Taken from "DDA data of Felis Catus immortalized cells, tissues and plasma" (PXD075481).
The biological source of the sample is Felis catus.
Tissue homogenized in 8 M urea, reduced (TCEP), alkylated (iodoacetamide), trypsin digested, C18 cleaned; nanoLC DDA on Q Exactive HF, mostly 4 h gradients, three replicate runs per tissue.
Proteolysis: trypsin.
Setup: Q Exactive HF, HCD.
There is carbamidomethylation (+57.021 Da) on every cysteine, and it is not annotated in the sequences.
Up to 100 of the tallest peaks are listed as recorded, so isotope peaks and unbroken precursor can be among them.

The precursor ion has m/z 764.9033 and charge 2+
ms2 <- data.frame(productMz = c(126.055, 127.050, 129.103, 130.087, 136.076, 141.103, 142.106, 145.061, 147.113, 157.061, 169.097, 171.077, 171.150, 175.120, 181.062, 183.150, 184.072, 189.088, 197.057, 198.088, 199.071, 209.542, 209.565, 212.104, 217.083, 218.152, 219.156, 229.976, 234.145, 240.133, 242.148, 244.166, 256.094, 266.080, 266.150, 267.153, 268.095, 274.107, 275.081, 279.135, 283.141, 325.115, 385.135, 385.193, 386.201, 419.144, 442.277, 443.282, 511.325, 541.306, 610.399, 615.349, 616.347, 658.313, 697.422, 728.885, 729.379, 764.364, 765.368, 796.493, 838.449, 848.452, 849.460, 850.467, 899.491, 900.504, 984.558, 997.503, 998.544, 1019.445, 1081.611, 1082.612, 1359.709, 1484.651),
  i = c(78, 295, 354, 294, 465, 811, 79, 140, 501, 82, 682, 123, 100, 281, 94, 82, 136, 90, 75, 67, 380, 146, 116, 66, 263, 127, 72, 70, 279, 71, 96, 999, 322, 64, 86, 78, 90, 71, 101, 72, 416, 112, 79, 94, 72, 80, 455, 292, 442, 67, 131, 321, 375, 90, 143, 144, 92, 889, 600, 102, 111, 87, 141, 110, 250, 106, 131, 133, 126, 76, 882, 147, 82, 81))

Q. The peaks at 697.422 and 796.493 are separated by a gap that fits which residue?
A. Delta = 99.071; match: valine (V) (residue mass 99.068).

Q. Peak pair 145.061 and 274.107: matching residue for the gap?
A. The match is glutamate (E): gap 129.046, residue mass 129.043.

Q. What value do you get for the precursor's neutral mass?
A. Neutral mass: 1527.792 Da; formula: (m/z − 1.00728) × 2.

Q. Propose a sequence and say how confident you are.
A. GSESSPGMVSVGPIPK
Probability correct: 0.90

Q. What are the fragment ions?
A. 244.166: y2, 1081.611: y11, 147.113: y1, 511.325: y5, 129.103: y1-H2O, 256.094: b3-H2O, 127.050: b2-H2O, 130.087: y1-NH3, 1082.612: y11 isotope, 697.422: y7, 145.061: b2, 984.558: y10, 610.399: y6, 796.493: y8, 385.193: internal-PGMV, 274.107: b3, 541.306: y11++